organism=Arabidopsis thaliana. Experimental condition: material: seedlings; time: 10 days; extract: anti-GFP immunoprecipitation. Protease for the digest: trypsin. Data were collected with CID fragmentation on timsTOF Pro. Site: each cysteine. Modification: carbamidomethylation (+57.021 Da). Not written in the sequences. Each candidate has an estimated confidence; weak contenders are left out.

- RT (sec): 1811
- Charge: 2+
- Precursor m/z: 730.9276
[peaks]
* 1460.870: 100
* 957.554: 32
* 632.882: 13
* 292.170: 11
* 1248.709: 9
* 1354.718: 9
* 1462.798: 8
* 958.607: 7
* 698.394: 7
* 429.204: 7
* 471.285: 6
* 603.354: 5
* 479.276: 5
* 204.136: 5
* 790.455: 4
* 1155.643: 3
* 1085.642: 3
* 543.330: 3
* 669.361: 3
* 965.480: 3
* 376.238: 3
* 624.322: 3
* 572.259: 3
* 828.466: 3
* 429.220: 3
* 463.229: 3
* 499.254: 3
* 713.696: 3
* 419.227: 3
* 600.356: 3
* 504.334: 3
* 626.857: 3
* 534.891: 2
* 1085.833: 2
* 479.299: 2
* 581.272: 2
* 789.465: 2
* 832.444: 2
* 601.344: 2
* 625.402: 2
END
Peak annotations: 204.136 -> y2+; 419.227 -> y5+; 603.354 -> y7+; 789.465 -> y9+; 957.554 -> y11+; 479.276 -> y11++; 1085.642 -> y12+; 543.330 -> y12++; 1248.709 -> y13+; 1460.870 -> p+
Peptide: LVYKPASVIASGAGK, probability 90%
Modified residues: none
Error: +0.5 ppm
Cleavages seen: 7 of 14
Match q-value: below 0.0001
Observed mass: 1459.841 Da
Residues whose order the peaks leave open: L1-V2, P5-A6, S7-V8, I9-A10, S11-A13, G14-K15